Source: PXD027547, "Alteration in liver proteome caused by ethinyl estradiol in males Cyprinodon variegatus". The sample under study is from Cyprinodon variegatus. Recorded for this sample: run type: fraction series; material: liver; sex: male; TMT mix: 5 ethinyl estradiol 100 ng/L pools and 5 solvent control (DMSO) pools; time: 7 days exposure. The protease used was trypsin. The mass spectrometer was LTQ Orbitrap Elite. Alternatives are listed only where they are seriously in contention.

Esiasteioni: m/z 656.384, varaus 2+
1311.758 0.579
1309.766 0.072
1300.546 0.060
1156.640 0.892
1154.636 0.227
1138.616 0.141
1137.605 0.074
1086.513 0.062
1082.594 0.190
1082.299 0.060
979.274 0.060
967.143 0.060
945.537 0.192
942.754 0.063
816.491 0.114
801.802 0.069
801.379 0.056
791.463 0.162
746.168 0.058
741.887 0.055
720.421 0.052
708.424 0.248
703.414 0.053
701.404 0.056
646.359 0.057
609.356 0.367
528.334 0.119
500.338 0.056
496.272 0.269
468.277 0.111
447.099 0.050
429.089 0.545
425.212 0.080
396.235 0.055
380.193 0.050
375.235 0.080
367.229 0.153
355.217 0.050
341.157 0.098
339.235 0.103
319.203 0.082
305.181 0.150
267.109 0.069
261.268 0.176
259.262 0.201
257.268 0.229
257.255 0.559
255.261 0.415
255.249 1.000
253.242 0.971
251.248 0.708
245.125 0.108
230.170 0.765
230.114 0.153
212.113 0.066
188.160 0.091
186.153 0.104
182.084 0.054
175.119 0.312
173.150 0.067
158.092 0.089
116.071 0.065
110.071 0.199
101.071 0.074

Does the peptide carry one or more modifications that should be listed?
Yes. Modification list: a TMT 6/10/11-plex tag on the N-terminus.

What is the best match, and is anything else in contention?
[+229.1629]-HELVTQLSR (prob. 0.99)

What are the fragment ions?
101.071 [imm(Q)]; 110.071 [imm(H)]; 158.092 [y1-NH3]; 175.119 [y1]; 230.170 [intact tag]; 245.125 [y2-NH3]; 339.235 [a1]; 367.229 [b1]; 375.235 [y3]; 396.235 [b5-H2O++]; 468.277 [a2]; 496.272 [b2]; 609.356 [b3]; 703.414 [y6]; 708.424 [b4]; 791.463 [b5-H2O]; 816.491 [y7]; 945.537 [y8]; 1311.758 [prec]